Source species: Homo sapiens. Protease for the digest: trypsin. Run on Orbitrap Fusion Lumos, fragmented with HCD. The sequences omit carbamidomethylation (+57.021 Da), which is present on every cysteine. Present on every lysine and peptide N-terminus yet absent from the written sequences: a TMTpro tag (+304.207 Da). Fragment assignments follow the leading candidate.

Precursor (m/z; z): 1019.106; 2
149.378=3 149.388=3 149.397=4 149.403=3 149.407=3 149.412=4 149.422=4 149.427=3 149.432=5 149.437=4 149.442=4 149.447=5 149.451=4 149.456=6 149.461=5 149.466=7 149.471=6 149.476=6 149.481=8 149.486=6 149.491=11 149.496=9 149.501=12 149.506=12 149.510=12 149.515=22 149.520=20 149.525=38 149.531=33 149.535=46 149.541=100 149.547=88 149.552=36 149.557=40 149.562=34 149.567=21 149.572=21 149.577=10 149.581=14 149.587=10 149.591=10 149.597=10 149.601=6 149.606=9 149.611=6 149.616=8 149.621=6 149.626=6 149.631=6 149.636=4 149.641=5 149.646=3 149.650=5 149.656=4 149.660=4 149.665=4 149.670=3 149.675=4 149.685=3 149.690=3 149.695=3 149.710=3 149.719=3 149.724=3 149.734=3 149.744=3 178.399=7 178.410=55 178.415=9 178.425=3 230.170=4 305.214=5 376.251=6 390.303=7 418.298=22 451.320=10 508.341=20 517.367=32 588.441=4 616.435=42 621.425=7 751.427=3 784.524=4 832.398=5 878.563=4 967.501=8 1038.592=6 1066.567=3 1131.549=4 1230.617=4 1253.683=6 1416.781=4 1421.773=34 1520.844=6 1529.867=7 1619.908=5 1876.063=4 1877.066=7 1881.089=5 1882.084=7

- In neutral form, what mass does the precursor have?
  The calculation (m/z − 1.00728) × 2 returns 2036.197 Da.

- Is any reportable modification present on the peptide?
  Nope.

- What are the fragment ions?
  451.320 (y1 +K), 508.341 (y2 +G), 621.425 (y3 +I), 878.563 (y6 +GSL), 1038.592 (y7 +C), 1253.683 (y9 +SQ), 1421.773 (y11 +PA), 1520.844 (y12 +V), 1619.908 (y13 +V), 418.298 (b1 +L), 517.367 (b2 +V), 616.435 (b3 +V), 784.524 (b5 +PA), 1416.781 (b11), 1529.867 (b12 +I), 390.303 (a1), 588.441 (a3), 305.214 (tag ion)

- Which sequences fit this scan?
  LVVPASQCGSLIGK (99%)